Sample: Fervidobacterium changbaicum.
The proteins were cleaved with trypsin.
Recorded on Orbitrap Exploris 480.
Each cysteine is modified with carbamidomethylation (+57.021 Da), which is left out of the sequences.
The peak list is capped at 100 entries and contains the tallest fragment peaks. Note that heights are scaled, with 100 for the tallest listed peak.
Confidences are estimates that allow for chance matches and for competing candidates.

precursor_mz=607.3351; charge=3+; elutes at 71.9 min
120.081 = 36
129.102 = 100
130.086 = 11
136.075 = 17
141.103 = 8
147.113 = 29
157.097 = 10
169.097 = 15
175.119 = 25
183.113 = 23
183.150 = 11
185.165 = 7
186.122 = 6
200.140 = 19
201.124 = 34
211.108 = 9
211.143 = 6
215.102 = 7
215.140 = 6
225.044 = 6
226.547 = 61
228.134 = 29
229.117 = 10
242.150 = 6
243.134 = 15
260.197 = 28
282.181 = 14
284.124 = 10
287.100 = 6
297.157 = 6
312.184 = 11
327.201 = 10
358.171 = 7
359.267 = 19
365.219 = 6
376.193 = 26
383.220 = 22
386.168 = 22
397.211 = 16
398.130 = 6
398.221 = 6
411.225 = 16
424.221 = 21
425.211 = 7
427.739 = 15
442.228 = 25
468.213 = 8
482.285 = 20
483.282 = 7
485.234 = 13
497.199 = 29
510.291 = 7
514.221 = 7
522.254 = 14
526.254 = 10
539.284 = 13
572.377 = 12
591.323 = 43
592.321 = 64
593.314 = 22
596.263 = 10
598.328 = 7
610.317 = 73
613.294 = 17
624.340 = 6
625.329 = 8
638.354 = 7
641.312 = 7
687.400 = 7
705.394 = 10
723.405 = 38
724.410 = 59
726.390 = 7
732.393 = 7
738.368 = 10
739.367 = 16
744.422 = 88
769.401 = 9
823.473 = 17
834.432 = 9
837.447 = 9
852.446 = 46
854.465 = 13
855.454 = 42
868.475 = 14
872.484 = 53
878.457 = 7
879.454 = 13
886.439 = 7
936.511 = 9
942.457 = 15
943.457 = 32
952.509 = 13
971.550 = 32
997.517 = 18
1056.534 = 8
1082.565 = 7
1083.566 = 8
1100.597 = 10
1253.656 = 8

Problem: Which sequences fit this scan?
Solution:
1) DLKPLTAEEVLEVAHR (confidence 0.99)

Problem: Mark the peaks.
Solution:
mz,ion
175.12,y1
201.12,a2
211.11,b2-18
229.12,b2
297.16,y5-18(2+)
383.22,y3
482.29,y4
593.31,y5-18
724.41,y6
732.39,y13(2+)
823.47,y7
868.48,b8
952.51,y8
997.52,b9
1253.66,y11

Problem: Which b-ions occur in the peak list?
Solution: b2, b8 and b9.